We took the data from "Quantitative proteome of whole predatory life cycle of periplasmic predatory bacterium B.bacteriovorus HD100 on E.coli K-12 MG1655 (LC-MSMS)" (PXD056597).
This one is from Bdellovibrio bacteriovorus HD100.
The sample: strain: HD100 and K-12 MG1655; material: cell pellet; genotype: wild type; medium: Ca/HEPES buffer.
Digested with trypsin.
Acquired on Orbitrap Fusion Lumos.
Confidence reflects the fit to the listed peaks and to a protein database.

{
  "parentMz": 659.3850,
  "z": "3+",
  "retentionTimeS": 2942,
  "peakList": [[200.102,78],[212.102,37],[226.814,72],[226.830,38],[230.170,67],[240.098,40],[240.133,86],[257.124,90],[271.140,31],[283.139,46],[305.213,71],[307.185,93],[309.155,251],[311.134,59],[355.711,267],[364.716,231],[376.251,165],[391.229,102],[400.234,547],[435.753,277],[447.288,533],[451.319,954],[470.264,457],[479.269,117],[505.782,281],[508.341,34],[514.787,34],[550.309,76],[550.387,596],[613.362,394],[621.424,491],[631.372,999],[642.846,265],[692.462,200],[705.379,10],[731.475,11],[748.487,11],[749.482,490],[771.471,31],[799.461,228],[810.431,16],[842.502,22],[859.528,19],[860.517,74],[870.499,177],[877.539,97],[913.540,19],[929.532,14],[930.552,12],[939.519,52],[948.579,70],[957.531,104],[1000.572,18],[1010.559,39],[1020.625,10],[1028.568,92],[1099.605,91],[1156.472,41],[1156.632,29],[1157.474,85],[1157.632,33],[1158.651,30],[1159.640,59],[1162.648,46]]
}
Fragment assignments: y1 +K[TMTpro] = 451.319, y2 +V = 550.387, y3 +A = 621.424, y4 +A = 692.462, y5 +G = 749.482, y6 +Q = 877.539, y7 +A = 948.579, b1 +[TMTpro]-A = 376.251, b2 +A = 447.288, b4 +PS = 631.372, b6 +PA = 799.461, b7 +A = 870.499, b8 +S = 957.531, b9 +A = 1028.568, b10 +A = 1099.605, y6-NH3 = 860.517, b4-H2O = 613.362, b8-H2O = 939.519, b9-H2O = 1010.559, a6 = 771.471, a7 = 842.502, a8 = 929.532, a9 = 1000.572, internal AQ = 200.102, internal PAA = 240.133, internal AQG = 257.124, internal AAQ = 271.140, intact tag = 305.213
Sequence: [TMTpro]-AAPSPAASAAQGAAVK[TMTpro]
Assignment confidence: high, 99%
Modified residues: a TMTpro tag on the N-terminus and a TMTpro tag on K16
Chemical formula: C74[13C]14H148N20[15N]4O26
Theoretical neutral mass: 1975.1348 Da
Matched intensity: 62%
Cleavages seen: 13 of 15
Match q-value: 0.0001
Protein match: Uncharacterized protein (Bd2687, Q6MJT1)
Taxon: Bdellovibrio bacteriovorus
Measured neutral mass: 1975.133 Da
Stretches of unproven order: P3-S4, P5-A6